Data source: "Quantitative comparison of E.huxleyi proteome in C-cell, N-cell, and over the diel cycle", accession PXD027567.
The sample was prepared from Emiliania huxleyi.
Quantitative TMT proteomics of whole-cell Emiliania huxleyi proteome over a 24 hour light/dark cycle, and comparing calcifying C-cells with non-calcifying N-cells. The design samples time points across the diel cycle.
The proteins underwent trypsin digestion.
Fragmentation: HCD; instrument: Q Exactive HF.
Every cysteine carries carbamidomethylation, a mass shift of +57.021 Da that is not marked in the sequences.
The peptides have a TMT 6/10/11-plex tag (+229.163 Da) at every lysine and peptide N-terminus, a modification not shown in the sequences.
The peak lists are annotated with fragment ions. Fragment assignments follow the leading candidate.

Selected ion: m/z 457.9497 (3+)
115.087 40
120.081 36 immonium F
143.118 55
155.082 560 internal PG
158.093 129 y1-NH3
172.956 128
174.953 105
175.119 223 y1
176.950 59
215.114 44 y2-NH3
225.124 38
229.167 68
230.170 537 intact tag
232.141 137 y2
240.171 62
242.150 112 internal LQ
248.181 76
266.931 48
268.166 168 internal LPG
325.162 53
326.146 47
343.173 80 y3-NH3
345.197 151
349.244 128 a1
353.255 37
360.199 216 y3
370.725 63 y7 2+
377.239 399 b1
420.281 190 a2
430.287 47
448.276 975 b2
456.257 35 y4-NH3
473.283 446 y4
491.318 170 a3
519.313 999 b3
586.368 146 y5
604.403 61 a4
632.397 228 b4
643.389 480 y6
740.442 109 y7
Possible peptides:
* FAALPGILQGR | 0.99
Mods: only the fixed ones
Precursor mass error: +2.6 ppm
Intensity explained: 87%
Bond coverage: 10 of 10
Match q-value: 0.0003
Measured neutral mass: 1370.827 Da
Order not shown by the fragments: none